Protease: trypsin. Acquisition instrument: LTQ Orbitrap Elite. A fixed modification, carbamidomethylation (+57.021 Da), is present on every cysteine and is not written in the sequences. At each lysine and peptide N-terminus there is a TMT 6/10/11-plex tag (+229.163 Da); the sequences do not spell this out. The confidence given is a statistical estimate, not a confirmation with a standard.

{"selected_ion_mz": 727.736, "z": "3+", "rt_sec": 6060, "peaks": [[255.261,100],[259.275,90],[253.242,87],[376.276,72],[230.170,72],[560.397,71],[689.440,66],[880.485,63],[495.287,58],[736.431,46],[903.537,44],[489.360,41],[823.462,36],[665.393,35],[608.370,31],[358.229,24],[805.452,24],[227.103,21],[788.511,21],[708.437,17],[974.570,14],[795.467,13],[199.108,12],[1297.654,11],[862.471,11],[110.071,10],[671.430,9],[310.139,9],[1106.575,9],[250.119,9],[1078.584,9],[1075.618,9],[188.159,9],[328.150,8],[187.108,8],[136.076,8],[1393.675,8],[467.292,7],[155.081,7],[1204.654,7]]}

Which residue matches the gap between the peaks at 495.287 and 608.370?
A gap of 113.083 fits leucine or isoleucine (L/I), residue mass 113.084.

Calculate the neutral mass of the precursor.
Neutral mass = 3 × (m/z − 1.00728) = 2180.186 Da.

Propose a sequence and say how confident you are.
{"QHLGASGPETADVEALK": "confident, 99%"}

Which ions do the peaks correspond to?
y1 376.28
whole tag 230.17
y3 560.40
y4 689.44
b7 880.49
b2 495.29
b5 736.43
y6 903.54
y2 489.36
b6 823.46
b4 665.39
b3 608.37
b1 358.23
b6-H2O 805.45
internal PE 227.10
y5 788.51
a5 708.44
y7 974.57
a6 795.47
internal PE-CO 199.11
b7-H2O 862.47
immonium H 110.07
y4-H2O 671.43
internal PET-H2O 310.14
b9 1106.58
a9 1078.58
y8 1075.62
internal PET 328.15
a2 467.29
internal GP 155.08
y9 1204.65

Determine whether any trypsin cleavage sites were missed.
There are none.